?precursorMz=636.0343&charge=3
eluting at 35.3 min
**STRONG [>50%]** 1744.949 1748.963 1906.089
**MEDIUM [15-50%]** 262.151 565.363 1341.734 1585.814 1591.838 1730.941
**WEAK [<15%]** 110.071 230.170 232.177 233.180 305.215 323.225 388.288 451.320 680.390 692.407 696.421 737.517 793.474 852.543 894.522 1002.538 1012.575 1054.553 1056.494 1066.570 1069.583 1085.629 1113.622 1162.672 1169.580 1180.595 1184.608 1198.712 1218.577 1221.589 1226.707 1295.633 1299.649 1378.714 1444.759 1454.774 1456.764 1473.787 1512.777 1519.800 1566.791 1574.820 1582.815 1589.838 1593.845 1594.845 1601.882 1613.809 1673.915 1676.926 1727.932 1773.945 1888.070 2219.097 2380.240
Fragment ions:
451.32: y1+
565.36: y2+
680.39: y3+
793.47: y4+
894.52: y5+
1054.55: y6+
1169.58: y7+
737.52: b1+
852.54: b2+
1012.58: b3+
1113.62: b4+
1226.71: b5+
1341.73: b6+
1085.63: a4+
1198.71: a5+
1906.09: precursor+
305.22: intact tag
Hits:
* [TMTpro]-K[TMTpro]DC[Carbamidomethyl]TLDNK[TMTpro]: 90%
Mods: a TMTpro tag on the N-terminus, a TMTpro tag on K1, carbamidomethylation on C3 and a TMTpro tag on K8
Error: -0.0 ppm
Share of listed intensity explained: 26%
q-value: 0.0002
Source protein: Protein-tyrosine kinase 2-beta (Ptk2b, P70600)
Protein's organism: Rattus norvegicus
Precursor neutral mass: 1905.081 Da

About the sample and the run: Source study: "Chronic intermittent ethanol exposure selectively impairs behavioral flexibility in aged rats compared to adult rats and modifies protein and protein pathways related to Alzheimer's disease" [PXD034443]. The specimen is from Rattus norvegicus. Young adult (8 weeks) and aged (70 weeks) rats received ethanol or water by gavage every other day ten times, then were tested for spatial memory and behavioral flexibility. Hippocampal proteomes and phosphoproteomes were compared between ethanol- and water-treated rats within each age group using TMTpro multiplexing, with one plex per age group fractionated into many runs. Sample details: material: hippocampus; time: aged (70 weeks old at start); tmt mix: ethanol gavage and water gavage rats; fraction: 6. Protein digestion was performed with trypsin. Recorded on Q Exactive HF.